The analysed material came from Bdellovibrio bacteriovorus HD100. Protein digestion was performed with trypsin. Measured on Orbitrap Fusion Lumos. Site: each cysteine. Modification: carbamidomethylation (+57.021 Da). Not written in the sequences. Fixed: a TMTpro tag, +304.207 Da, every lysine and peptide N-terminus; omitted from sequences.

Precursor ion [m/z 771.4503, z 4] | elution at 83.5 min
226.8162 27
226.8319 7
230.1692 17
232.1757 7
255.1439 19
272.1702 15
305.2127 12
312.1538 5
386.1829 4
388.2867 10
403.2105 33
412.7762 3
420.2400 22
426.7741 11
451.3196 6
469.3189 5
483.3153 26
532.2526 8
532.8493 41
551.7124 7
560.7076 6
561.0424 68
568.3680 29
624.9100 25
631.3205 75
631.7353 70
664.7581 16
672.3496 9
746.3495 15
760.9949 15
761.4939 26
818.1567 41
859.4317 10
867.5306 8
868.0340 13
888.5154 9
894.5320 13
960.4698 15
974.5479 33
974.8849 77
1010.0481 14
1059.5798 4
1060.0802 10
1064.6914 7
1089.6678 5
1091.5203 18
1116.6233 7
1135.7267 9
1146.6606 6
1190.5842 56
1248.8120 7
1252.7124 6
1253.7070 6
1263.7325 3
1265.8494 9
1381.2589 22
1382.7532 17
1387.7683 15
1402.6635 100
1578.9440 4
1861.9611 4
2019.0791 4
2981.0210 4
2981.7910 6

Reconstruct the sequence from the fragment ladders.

A precursor at m/z 771.4503 with charge 4+ means a neutral mass of 3081.772 Da.

Reading from the C-terminal end, the y series starts at water plus a proton (19.018):
y2 272.1702: +253.1524 = perhaps P + R (order unknown)
y3 403.2105: +131.0403 = M
y4 532.2526: +129.0421 = E
y5 631.3205: +99.0679 = V
y6 746.3495: +115.0290 = D
y7 859.4317: +113.0822 = L/I
y8 960.4698: +101.0381 = T
y9 1091.5203: +131.0505 = M
y10 1190.5842: +99.0639 = V
y12 1402.6635: +212.0793 = perhaps D + P (order unknown)
y ion 2019.0791: +616.4156 = an unassigned stretch
Whole peptide (MH+) minus the last y ion: 1063.70 = an unassigned stretch

b series, read from the N-terminus, starting from a proton (1.007):
b1 420.2400: +419.2327 = D with the terminal +304.21
b ion 1064.6914: +644.4514 = an unassigned stretch
b ion 1135.7267: +71.0353 = A
b ion 1248.8120: +113.0853 = L/I

Across the two ladders, b 1248.8120 to the complement of y 1402.6635: 432.31 = K(+304.21)

Combined: D(644.4514 Da)ALK(212.0793 Da)VMTLDVEM(253.1524 Da). These steps give only the mass of each gap. Each L may be isoleucine.

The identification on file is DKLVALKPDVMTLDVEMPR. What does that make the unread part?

644.4514: K(tmtpro)LV, 644.455 by calculation
212.0793: PD, 212.080 by calculation
253.1524: PR, 253.154 by calculation
The whole peptide comes to 3081.775 Da, against 3081.772 measured.

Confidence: confident, 99%
Labelled peaks: 255.14 (y2-NH3) | 272.17 (y2) | 305.21 (whole tag) | 312.15 (int PDV) | 386.18 (y3-NH3) | 403.21 (y3) | 420.24 (b1) | 426.77 (b2^2) | 483.32 (b3^2) | 532.25 (y4) | 532.85 (b4^2) | 561.04 (b7^3) | 568.37 (b5^2) | 624.91 (b6^2) | 631.32 (y5) | 631.74 (b9^3) | 664.76 (b10^3) | 746.35 (y6) | 818.16 (b14^3) | 859.43 (y7) | 888.52 (y18^3) | 960.47 (y8) | 1010.05 (y15^2) | 1059.58 (y16^2) | 1060.08 (y16^2 isotope) | 1064.69 (b4) | 1091.52 (y9) | 1135.73 (b5) | 1190.58 (y10) | 1248.81 (b6) | 1402.66 (y12) | 2019.08 (y15)